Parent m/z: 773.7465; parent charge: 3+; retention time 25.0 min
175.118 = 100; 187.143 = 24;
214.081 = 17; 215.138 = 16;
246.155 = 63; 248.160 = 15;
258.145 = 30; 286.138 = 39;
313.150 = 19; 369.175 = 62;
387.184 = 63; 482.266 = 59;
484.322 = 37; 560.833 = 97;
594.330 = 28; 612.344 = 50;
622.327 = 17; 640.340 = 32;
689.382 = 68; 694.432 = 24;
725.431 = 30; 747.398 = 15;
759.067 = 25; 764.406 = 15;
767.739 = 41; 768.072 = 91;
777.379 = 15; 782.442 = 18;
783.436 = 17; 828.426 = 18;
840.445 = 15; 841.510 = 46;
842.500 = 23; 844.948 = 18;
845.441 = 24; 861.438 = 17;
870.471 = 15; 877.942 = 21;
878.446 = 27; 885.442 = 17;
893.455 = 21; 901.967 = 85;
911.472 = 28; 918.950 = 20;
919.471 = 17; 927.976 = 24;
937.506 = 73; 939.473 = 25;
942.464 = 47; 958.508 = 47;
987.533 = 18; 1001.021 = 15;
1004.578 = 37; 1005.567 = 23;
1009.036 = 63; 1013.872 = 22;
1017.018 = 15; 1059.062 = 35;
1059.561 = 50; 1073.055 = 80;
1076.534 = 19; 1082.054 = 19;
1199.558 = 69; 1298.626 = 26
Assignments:
175.118 → y1 +R
484.322 → y4 +PVL
560.833 → y9++
689.382 → y11++ +QE
286.138 → b3 +[+27.9949]-GSI
387.184 → b4 +T
942.464 → b9
1199.558 → b11 +QE
1298.626 → b12 +V
1073.055 → b19++
694.432 → y6-NH3
844.948 → y14-NH3++
901.967 → y15-NH3++
958.508 → y16-NH3++
1009.036 → y17-NH3++
369.175 → b4-H2O
258.145 → a3
767.739 → precursor-H2O+++
768.072 → precursor-NH3+++
187.143 → int. IT-CO
215.138 → int. IT
Best candidate: [+27.9949]-GSITINGRDQEVYFARPVLR [outside chance, 35%]
Precursor neutral mass: 2318.218 Da

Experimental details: Taxon: Caulobacter vibrioides NA1000. The sample: strain: NA1000; material: cells; genotype: wild type; time: exponential phase; medium: PYE; extract: SCX fraction, IMAC phosphopeptide enrichment. The peptides come from proteins digested with trypsin. Data were collected with HCD fragmentation on Q Exactive.